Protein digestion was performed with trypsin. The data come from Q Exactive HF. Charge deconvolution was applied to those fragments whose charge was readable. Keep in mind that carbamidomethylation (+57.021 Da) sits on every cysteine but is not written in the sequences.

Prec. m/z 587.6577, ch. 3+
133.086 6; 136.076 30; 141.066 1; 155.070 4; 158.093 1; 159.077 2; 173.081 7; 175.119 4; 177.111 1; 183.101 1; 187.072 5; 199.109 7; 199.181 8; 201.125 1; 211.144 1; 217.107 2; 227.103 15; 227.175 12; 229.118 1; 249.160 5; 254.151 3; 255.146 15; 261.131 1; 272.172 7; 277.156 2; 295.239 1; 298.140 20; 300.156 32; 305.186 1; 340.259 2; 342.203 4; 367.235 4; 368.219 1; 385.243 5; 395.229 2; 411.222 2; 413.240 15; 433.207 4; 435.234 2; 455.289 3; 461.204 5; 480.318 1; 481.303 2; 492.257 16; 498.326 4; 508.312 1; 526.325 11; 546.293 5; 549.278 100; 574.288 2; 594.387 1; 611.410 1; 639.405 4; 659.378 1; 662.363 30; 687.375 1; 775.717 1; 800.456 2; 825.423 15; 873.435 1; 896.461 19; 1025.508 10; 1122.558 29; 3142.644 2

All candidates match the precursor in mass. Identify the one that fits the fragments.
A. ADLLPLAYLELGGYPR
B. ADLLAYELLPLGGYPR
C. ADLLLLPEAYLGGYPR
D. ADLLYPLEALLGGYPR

Selected: C, ADLLLLPEAYLGGYPR.

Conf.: almost certain, 99%
Marked peaks: 175.119 (y1 +R), 272.172 (y2 +P), 435.234 (y3 +Y), 492.257 (y4 +G), 549.278 (y5 +G), 662.363 (y6 +L), 825.423 (y7 +Y), 896.461 (y8 +A), 1025.508 (y9 +E), 1122.558 (y10 +P), 187.072 (b2 +AD), 300.156 (b3 +L), 413.240 (b4 +L), 526.325 (b5 +L), 639.405 (b6 +L), 158.093 (y1-17), 255.146 (y2-17), 395.229 (b4-18), 508.312 (b5-18), 159.077 (a2), 385.243 (a4), 498.326 (a5), 611.410 (a6), 199.109 (internal PE-28), 199.181 (internal LL-28), 201.125 (internal DL-28), 211.144 (internal LP), 227.103 (internal PE), 227.175 (internal LL), 229.118 (internal DL), 249.160 (internal YL-28), 277.156 (internal YL), 298.140 (internal PEA), 340.259 (internal LLL), 342.203 (internal DLL), 411.222 (internal LPEA), 455.289 (internal DLLL), 461.204 (internal PEAY), 574.288 (internal PEAYL), 136.076 (immonium Y)